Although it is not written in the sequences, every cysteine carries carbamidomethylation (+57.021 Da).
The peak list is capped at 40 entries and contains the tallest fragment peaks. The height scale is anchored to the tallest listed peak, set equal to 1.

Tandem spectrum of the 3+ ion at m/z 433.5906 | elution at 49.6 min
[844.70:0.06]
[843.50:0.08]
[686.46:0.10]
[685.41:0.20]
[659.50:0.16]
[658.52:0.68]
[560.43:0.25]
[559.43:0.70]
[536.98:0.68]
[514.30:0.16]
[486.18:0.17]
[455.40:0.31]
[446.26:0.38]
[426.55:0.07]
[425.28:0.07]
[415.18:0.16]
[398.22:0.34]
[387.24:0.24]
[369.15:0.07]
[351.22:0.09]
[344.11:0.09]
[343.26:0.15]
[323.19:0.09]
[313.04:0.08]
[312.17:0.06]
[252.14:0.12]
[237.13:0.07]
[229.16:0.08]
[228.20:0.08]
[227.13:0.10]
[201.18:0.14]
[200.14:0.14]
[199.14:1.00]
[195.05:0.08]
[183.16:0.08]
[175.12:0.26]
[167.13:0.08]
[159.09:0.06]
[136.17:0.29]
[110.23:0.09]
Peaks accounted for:
- 199.14: a_2
- 559.43: y_5
- 536.98: y_10(2+)
- 658.52: y_6
- 446.26: y_4
- 398.22: y_7(2+)
- 455.40: y_9(2+)
- 136.17: imm(Y)
- 175.12: y_1
- 560.43: y_5 M+1
- 486.18: b_5-18
- 659.50: y_6 M+1
- 227.13: b_2
- 312.17: b_6-18(2+)
Candidates: {"LIYGGHVISLAR": "very strong, 99%"}
Molecular formula: C60H99N17O15
Theoretical neutral mass: 1297.7507 Da
Precursor error: -0.5 ppm
Matched intensity: 66%
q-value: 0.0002
Precursor neutral mass: 1297.750 Da

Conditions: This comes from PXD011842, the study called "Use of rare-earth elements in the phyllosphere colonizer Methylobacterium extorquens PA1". Material from Methylorubrum extorquens PA1 was analysed. The sample: strain: PA1; material: bacterial cells; setting: in planta (Arabidopsis thaliana phyllosphere). The protease used was trypsin. How were the spectra acquired? On Orbitrap Fusion, using HCD. Low-resolution MS/MS; allow 0.5 m/z on fragment masses.